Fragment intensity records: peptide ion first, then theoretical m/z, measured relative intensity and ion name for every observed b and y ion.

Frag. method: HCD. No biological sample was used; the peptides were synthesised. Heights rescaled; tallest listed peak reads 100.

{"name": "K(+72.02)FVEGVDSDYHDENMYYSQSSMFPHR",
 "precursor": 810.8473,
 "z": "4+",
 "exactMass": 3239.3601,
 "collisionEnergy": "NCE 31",
 "mz": [137.082,156.593,175.119,312.178,348.192,409.231,431.205,447.260,538.751,556.299,576.303,633.324,687.340,722.298,732.393,732.818,774.372,797.339,854.360,861.404,919.880,965.066,989.462,1076.494,1082.944,1197.481,1212.542,1239.557,1402.621,1533.631,1533.661,1647.704,1838.754],
 "intensity": [28,3,58,8,55,51,3,47,4,31,16,6,26,2,6,2,31,2,40,100,29,3,23,32,6,4,2,30,3,2,2,3,1],
 "ann": ["y3 3+","y2 2+","y1","y2","b2","y3","y7 2+","b3","y9 2+","y4","b4","b5","y5","b17 3+","b6","b12 2+","y6","b13 2+","b14 2+","y7","b15 2+","y24 3+","y8","y9","b17 2+","y19 2+","b10","y10","y11","b25 2+","y12","y13","b15"]}

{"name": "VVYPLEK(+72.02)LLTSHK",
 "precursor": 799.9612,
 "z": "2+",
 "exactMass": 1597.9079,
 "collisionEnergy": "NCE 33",
 "mz": [147.113,199.144,284.172,362.207,371.204,472.251,570.835,585.336,619.361,698.420,700.893,701.387,898.536,1027.578,1140.662,1237.715,1400.778],
 "intensity": [26,81,15,6,19,31,8,24,87,26,43,31,27,53,28,100,22],
 "ann": ["y1","b2","y2","b3","y3","y4","y9 2+","y5","y10 2+","y6","y11 2+","b6","y7","y8","y9","y10","y11"]}

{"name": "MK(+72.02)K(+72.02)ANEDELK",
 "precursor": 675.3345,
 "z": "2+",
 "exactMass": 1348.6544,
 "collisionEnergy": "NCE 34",
 "mz": [147.113,260.197,332.164,389.239,504.266,532.280,603.317,609.814,633.309,747.352,818.389,1018.505,1218.621],
 "intensity": [43,14,49,9,12,25,8,11,9,29,75,100,11],
 "ann": ["y1","y2","b2","y3","y4","b3","b4","y9 2+","y5","y6","y7","y8","y9"]}

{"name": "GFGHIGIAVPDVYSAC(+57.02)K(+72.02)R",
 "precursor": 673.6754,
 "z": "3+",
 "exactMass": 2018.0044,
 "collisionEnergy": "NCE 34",
 "mz": [175.119,375.235,377.206,399.178,475.266,512.262,532.780,569.283,582.314,682.367,753.404,810.924,852.473,1064.552,1163.621],
 "intensity": [28,12,2,20,2,30,6,17,2,36,89,3,100,25,14],
 "ann": ["y1","y2","b8 2+","b4","b10 2+","b5","b11 2+","b6","b12 2+","b7","b8","y14 2+","b9","b11","b12"]}

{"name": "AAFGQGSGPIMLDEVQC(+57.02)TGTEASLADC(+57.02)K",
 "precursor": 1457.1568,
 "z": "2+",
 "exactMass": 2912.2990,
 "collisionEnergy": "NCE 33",
 "mz": [147.113,307.143,422.170,493.208,606.292,693.324,764.361,886.442,1051.472,1152.520,1245.593,1312.551],
 "intensity": [12,100,31,52,25,47,23,11,28,22,11,17],
 "ann": ["y1","y2","y3","y4","y5","y6","y7","b10","y10","y11","b13","y12"]}

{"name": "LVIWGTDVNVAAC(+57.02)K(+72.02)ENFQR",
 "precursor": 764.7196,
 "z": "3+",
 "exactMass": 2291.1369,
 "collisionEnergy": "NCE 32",
 "mz": [175.119,213.160,303.178,326.244,347.169,447.227,450.246,512.323,562.761,564.289,569.345,670.392,693.331,785.419,864.935,884.488,893.448,921.956,998.531,1097.599,1168.636],
 "intensity": [36,100,19,34,1,3,33,14,3,44,5,2,69,17,2,23,52,52,33,10,2],
 "ann": ["y1","b2","y2","b3","y5 2+","y6 2+","y3","b4","y8 2+","y4","b5","b6","y5","b7","b15 2+","b8","y6","b16 2+","b9","b10","b11"]}

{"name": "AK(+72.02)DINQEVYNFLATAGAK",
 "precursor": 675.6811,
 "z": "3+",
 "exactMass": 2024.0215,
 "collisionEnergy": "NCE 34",
 "mz": [147.113,272.160,275.171,307.661,346.208,371.690,387.187,436.211,447.256,500.271,518.293,614.314,631.377,642.335,742.373,778.446,840.417,871.416,892.489,970.484,1055.552,1154.620],
 "intensity": [31,45,26,26,45,15,73,22,58,42,79,25,90,46,54,67,21,46,76,32,100,16],
 "ann": ["y1","b2","y3","b5 2+","y4","b6 2+","b3","b7 2+","y5","b4","y6","b5","y7","y12 2+","b6","y8","b14 2+","b7","y9","b8","y10","y11"]}